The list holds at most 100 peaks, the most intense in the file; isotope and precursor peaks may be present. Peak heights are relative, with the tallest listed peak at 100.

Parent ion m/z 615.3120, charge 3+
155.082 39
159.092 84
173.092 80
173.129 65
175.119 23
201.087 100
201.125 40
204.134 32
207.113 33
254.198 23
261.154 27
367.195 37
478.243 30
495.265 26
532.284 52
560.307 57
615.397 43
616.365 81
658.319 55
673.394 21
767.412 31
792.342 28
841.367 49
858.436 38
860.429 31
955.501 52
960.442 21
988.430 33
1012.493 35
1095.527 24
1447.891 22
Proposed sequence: AEISFGNIGPSLYQYGK - confident
Modified residues: none
Share of listed intensity explained: 48%
Bond coverage: 8 of 16
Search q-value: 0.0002
Protein: Sulfur oxidation protein (SoxX) (soxX, Q1LHT5)
Location: 146-162
Residues whose order the peaks leave open: A1-E2, I3-I8, S11-L12, G16-K17
Peak identities: 204.134 [y2], 367.195 [y3], 495.265 [y4], 658.319 [y5], 858.436 [y7], 955.501 [y8], 478.243 [y8(2+)], 1012.493 [y9], 201.087 [b2], 173.092 [a2], 155.082 [int. GP], 173.129 [int. IS-28], 201.125 [int. IS]

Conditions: This sample is of Cupriavidus metallidurans CH34 origin. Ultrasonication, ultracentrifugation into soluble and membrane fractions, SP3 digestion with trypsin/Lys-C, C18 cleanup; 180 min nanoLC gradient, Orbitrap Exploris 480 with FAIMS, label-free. Sample details: medium: Tris-buffered mineral salt medium with sodium gluconate. The protease here was trypsin. Fragmentation by HCD; spectra measured on Orbitrap Exploris 480.